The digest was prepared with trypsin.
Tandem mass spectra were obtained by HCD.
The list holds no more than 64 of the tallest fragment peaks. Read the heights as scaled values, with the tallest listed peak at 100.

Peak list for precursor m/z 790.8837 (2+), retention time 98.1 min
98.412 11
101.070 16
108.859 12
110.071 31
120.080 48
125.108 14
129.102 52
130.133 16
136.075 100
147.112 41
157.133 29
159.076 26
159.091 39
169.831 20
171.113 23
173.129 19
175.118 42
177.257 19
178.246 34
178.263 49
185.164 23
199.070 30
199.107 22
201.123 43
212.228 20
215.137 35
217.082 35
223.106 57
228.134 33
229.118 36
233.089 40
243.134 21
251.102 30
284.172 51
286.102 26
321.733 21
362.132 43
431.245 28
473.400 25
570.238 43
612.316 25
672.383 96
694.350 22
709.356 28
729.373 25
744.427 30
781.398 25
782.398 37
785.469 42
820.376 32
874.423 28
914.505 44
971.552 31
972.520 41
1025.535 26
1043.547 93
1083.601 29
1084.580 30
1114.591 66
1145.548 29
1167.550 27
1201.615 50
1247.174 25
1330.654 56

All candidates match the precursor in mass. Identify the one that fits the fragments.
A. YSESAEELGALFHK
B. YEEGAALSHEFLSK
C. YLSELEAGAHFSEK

Option: A; peptide: YSESAEELGALFHK. Ion matches (b and y): 12 for A, 2 for B and 2 for C.

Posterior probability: 99%
Fragment matches:
* 110.071 = immonium H
* 120.080 = immonium F
* 129.102 = y1-H2O
* 136.075 = immonium Y
* 147.112 = y1
* 159.076 = internal SA
* 171.113 = internal LG
* 199.070 = internal SE-H2O
* 215.137 = internal EL-CO
* 217.082 = internal SE
* 223.106 = a2
* 233.089 = b2-H2O
* 243.134 = internal EL
* 251.102 = b2
* 284.172 = y2
* 362.132 = b3-H2O
* 431.245 = y3
* 672.383 = y6
* 709.356 = y13^2
* 785.469 = y7
* 914.505 = y8
* 1025.535 = y9-H2O
* 1043.547 = y9
* 1114.591 = y10
* 1201.615 = y11
* 1330.654 = y12